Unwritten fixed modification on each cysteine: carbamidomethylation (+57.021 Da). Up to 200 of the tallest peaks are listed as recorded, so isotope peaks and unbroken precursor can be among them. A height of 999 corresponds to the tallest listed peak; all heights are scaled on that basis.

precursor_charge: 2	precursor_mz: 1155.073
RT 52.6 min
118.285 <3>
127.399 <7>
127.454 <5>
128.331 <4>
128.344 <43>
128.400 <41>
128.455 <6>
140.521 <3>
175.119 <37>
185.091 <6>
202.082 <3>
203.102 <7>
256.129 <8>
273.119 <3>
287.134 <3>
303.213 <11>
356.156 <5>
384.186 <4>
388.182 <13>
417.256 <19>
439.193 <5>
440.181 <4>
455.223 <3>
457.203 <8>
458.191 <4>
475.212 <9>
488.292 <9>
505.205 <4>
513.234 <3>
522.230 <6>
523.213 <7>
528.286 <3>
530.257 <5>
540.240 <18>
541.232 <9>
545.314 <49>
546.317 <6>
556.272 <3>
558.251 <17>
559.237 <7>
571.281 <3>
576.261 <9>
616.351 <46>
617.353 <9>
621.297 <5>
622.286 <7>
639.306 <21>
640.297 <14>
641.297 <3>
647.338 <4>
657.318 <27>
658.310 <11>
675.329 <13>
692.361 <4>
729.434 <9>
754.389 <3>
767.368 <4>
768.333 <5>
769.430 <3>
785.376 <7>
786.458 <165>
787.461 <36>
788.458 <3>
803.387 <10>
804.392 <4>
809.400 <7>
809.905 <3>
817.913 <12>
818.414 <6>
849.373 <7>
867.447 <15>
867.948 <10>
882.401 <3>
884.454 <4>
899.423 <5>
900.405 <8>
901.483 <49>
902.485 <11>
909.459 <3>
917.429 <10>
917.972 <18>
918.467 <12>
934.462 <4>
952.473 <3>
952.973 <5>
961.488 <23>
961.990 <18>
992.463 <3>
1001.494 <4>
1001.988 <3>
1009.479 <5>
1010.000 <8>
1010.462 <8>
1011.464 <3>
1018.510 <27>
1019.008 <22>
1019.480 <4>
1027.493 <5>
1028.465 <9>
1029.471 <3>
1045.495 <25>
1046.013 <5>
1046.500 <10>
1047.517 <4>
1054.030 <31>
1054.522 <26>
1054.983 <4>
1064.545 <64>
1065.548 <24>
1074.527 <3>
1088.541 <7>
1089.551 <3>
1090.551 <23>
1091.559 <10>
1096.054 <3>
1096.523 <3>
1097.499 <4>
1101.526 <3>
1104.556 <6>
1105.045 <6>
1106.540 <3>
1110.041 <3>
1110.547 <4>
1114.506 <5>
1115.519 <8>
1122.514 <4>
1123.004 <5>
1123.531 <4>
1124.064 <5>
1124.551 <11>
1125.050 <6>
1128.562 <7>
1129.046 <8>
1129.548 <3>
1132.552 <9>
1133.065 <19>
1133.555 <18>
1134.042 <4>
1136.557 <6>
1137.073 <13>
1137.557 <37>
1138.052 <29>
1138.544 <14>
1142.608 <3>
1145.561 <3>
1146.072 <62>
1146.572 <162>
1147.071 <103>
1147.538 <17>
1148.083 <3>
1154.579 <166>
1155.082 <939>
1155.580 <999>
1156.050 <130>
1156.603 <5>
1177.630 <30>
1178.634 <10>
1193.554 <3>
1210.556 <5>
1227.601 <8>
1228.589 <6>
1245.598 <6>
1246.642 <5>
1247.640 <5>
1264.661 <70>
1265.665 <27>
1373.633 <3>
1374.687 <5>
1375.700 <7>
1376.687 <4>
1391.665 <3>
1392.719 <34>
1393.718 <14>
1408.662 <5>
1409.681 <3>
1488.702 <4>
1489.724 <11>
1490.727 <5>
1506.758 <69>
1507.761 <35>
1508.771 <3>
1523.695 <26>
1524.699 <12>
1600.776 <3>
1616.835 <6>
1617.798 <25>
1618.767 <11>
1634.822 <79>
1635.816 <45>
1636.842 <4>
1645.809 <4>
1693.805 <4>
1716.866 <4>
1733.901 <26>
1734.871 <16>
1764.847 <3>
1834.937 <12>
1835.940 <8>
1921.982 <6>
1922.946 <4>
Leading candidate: TTANSTVQNQSLYDGLAGANKR
ID confidence: 99%
Formula: C95H157N31O36
Calculated monoisotopic mass: 2308.1408 Da
Intensity explained: 79%
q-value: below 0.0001
Residues whose order the peaks leave open: none
Peak identities:
precursor++ 13C: 1155.580
precursor++: 1155.082
y8: 786.458
precursor-NH3++: 1146.572
precursor-NH3++ 13C: 1147.071
y15: 1634.822
y12: 1264.661
y14: 1506.758
y10: 1064.545
precursor-H2O++: 1146.072
y5: 545.314
y9: 901.483
y6: 616.351
y15 13C: 1635.816
y1: 175.119
y8 13C: 787.461
y14 13C: 1507.761
y13: 1392.719
y20++: 1054.030
y11: 1177.630
b7-H2O: 657.318
y19++: 1018.510
y12 13C: 1265.665
b14: 1523.695
y16: 1733.901
y15-NH3: 1617.798
b10: 1045.495
y10 13C: 1065.548
y18++: 961.488
y19++ 13C: 1019.008
y3: 417.256
y18++ 13C: 961.990
y17++: 917.972
b6-H2O: 558.251
y16++: 867.447
y13 13C: 1393.718
b7: 675.329
b4: 388.182
y17++ 13C: 918.467
y17: 1834.937
y15++: 817.913
b14 13C: 1524.699
y9 13C: 902.485
y2: 303.213
y14-NH3: 1489.724
b10 13C: 1046.500
b9: 917.429
b8: 803.387
y11 13C: 1178.634
y16++ 13C: 867.948
y6 13C: 617.353
y4: 488.292
b5: 475.212
y7: 729.434
b10-NH3: 1028.465
b6: 576.261
y19-NH3++: 1010.000
b5-H2O: 457.203
b3-H2O: 256.129
b9-NH3: 900.405
b12-H2O: 1227.601
y17 13C: 1835.940
b2: 203.102
y15-NH3++: 809.400
y13-NH3: 1375.700
b8-H2O: 785.376
b6-NH3: 559.237
y21++: 1104.556
y5 13C: 546.317
y15++ 13C: 818.414
y18: 1921.982
b2-H2O: 185.091
b12-NH3: 1228.589
b12: 1245.598
y14-NH3 13C: 1490.727
y18-NH3++: 952.973
b13: 1408.662
b11-H2O: 1114.506
y12-NH3: 1247.640
y12-H2O: 1246.642
b9-H2O: 899.423
b5-NH3: 458.191
y10-NH3: 1047.517
y16-NH3: 1716.866
a7: 647.338
y9-NH3: 884.454
b16: 1693.805
b8 13C: 804.392
b10-NH3 13C: 1029.471
y14 13C2: 1508.771
y17-NH3++: 909.459
b17: 1764.847
internal NS: 202.082
internal TAN: 287.134
y8-NH3: 769.430
y15-NH3++ 13C: 809.905
y8 13C2: 788.458
y18-H2O++: 952.473
y5-NH3: 528.286
internal ANS: 273.119

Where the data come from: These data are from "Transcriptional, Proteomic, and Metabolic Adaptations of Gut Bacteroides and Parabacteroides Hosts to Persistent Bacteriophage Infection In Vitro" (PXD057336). Protein cleavage by trypsin. Fragmentation: HCD; instrument: Orbitrap Exploris 480.